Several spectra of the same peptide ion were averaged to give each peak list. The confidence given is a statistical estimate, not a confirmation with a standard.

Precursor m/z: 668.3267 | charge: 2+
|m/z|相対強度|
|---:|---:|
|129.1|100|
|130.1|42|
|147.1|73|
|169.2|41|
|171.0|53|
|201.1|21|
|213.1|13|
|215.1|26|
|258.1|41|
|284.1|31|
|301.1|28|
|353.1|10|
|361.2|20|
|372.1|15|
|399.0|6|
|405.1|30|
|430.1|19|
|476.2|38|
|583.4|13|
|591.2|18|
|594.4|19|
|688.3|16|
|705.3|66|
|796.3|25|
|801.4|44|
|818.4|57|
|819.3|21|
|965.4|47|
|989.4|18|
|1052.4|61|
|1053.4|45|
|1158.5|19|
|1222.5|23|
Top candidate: IGLSM[+15.9949]INDAEEK, 0.99
PTMs: oxidation on M5 | Matched intensity: 68% | Bond coverage: 10 of 11 | Order not shown by the fragments: none
Identified fragments:
- 147.1: y1
- 405.1: y3
- 476.2: y4
- 591.2: y5
- 705.3: y6
- 818.4: y7
- 965.4: y8
- 1052.4: y9
- 583.4: y10++
- 1222.5: y11
- 171.0: b2
- 284.1: b3
- 129.1: y1-H2O
- 258.1: y2-H2O
- 688.3: y6-NH3
- 353.1: b4-H2O
- 819.3: y7 isotope
- 1053.4: y9 isotope

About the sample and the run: The sample is from Zea mays. Fragmented using HCD. MS2 resolution: low (0.5 m/z tolerance).